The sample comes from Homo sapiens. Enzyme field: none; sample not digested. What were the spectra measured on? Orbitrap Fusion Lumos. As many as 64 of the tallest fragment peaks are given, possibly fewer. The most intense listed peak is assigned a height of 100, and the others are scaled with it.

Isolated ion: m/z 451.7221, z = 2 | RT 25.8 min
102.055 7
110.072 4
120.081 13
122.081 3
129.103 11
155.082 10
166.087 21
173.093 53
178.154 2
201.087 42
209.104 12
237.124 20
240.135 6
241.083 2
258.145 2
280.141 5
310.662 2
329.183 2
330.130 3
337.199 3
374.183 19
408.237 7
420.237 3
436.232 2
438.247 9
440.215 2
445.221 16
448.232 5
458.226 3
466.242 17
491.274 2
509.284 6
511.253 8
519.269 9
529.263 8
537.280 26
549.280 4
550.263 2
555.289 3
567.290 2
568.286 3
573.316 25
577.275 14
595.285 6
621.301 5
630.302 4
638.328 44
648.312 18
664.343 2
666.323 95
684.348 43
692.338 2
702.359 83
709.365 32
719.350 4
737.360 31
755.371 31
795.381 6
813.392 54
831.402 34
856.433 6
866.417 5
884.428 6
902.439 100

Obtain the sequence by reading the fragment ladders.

The neutral mass of the precursor (m/z 451.7221, 2+) is 901.430 Da.

With water plus a proton (19.018) as the starting point, the y ladder from the C-terminus reads:
y1 166.087: +147.069 = F
y2 237.124: +71.037 = A
y3 374.183: +137.059 = H
y4 445.221: +71.038 = A
y5 573.316: +128.095 = K
y6 702.359: +129.043 = E
y7 831.402: +129.043 = E
Subtracting the last y ion from MH+: 71.03 = A

b series, read from the N-terminus, beginning at a proton (1.007):
b2 201.087: +200.080 = perhaps A + E, or C + P (order unknown)
b3 330.130: +129.043 = E
b4 458.226: +128.096 = K
b5 529.263: +71.037 = A
b6 666.323: +137.060 = H
b7 737.360: +71.037 = A
Whole peptide (MH+, less water) minus the last b ion: 147.07 = F

The matching peptide is AEEKAHAF; 901.429 Da is its calculated mass.

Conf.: 99%
Annotation:
imm E	102.055
imm H	110.072
imm F	120.081
y1	166.087
a2	173.093
b2	201.087
internal AH	209.104
y2	237.124
internal EK-H2O	240.135
internal EK	258.145
internal AHA	280.141
internal EKA	329.183
b3	330.130
internal KAH	337.199
y3	374.183
internal KAHA	408.237
b4-H2O	440.215
y4	445.221
b4	458.226
internal EKAH	466.242
b5-H2O	511.253
b5	529.263
y5	573.316
a6	638.328
b6-H2O	648.312
b6	666.323
y6-H2O	684.348
y6	702.359
a7	709.365
b7-H2O	719.350
b7	737.360
y7-H2O	813.392
y7	831.402
p	902.439